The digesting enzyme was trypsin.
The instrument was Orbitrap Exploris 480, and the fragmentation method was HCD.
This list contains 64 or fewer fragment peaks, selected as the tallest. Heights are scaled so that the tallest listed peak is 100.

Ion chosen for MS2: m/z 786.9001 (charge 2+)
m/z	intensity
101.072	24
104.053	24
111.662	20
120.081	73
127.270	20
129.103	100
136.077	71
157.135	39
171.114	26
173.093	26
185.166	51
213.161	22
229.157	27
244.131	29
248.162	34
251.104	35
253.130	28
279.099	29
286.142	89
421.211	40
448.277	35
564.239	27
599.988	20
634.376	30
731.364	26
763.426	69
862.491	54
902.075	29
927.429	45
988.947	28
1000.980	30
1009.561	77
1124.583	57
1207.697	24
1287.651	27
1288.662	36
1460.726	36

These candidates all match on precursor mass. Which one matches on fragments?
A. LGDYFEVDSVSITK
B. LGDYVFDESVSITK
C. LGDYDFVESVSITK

Candidate C: LGDYDFVESVSITK.

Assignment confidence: 0.99
Assigned peaks: y2 = 248.162, y4 = 448.277, y6 = 634.376, y7 = 763.426, y8 = 862.491, y9 = 1009.561, y10 = 1124.583, y11 = 1287.651, b2 = 171.114, b3 = 286.142, b5 = 564.239, y1-H2O = 129.103, int DY-CO = 251.104, int DY = 279.099, immonium F = 120.081, immonium Y = 136.077, y11 isotope = 1288.662